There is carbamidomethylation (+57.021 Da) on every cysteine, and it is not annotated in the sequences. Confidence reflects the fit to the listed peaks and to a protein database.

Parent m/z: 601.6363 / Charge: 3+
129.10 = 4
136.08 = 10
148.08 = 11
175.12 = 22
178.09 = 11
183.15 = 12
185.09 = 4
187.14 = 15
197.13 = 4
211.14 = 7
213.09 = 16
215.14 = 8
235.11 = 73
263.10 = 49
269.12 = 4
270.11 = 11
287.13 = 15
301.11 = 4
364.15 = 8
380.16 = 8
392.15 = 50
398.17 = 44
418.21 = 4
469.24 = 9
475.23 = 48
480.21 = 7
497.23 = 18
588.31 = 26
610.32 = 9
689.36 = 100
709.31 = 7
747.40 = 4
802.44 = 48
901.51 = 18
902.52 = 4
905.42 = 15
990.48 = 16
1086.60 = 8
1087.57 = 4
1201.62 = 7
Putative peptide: [Acetyl]-GYELPDGQVITIGNER
Confidence: strong
Modifications: acetylation on the N-terminus | Chemical formula: C78H123N21O28 | Monoisotopic mass: 1801.8846 Da | Bond coverage: 11 of 15 | From protein: Cytoskeletal beta-actin (Actb, O89054) | Species: Mus musculus | Neutral mass: 1801.887 Da | Stretches of unproven order: G1-Y2, L4-P5, G7-Q8, N14-E15
Matched peaks:
  136.08 imm Y
  175.12 y1
  183.15 int. LP-CO
  185.09 int. PD-CO
  187.14 int. IT-CO
  197.13 int. IT-H2O
  211.14 int. LP
  213.09 int. PD
  215.14 int. IT
  235.11 a2
  263.10 b2
  270.11 int. PDG
  287.13 y2-NH3
  301.11 int. DGQ
  364.15 a3
  392.15 b3
  398.17 int. PDGQ
  418.21 y3
  475.23 y4
  497.23 int. PDGQV
  588.31 y5
  610.32 int. PDGQVI
  689.36 y6
  802.44 y7
  901.51 y8
  1086.60 y10
  1201.62 y11

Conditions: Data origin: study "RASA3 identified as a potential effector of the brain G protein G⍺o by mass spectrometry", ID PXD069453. Sampled organism(s): Mus musculus. Recorded for this sample: material: whole brain lysate immunoprecipitate; treatment: control IgG IP; extract: gel plug in-gel tryptic digest. Digestion enzyme: trypsin. The instrument used was Q Exactive Plus.